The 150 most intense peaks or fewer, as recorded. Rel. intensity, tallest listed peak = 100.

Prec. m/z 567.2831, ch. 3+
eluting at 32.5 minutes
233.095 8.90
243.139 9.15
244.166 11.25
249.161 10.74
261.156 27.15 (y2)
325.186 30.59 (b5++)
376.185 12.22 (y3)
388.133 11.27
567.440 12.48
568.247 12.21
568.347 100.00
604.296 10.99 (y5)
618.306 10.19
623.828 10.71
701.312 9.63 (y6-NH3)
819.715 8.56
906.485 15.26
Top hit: IKYIMGEFNDLDNK
Estimated confidence: fairly high, 90%
Other contenders: none found
PTMs: none | Chemical formula: C76H118N18O24S | Mass error: -0.7 ppm | Explained intensity: 29% | Bond coverage: 4 of 13 | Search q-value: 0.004 | Stretches of unproven order: I1-M5, G6-N9, D10-L11, N13-K14

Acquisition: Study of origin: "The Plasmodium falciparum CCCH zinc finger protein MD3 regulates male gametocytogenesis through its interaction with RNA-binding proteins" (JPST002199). The peptides result from digestion with trypsin. Which fragmentation method? HCD.